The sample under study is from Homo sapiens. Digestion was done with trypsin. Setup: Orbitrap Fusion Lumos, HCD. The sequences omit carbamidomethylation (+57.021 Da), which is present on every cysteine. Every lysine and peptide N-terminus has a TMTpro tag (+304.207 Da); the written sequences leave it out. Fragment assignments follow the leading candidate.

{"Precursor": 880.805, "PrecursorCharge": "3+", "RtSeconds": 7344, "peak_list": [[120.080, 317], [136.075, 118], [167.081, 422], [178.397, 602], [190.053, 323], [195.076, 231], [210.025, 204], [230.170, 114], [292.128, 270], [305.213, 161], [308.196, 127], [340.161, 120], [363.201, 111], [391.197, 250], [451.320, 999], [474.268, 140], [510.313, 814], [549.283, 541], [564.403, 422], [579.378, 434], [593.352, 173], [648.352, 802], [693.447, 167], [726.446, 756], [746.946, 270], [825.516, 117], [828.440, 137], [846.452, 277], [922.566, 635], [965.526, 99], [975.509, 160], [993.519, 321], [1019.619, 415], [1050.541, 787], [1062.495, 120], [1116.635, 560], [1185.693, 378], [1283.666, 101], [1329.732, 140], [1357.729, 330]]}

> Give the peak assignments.
y_1 451.320
y_6++ 510.313
b_3 648.352
b_7 1050.541
y_3 726.446
y_5 922.566
b_2 549.283
y_2 579.378
y_6 1019.619
y_8-H3PO4 1185.693
b_10 1357.729
b_6 993.519
imm F 120.080
b_5 846.452
y_11-H3PO4++ 746.946
y_8-H3PO4++ 593.352
cleaved tag 305.213
b_6-H2O 975.509
a_10 1329.732
b_5-H2O 828.440
int. PPL 308.196
y_4 825.516
y_8 1283.666
a_6 965.526

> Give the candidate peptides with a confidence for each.
EDVPTFGPPLPS[+79.9663]PPVFQK
Confidence: 0.99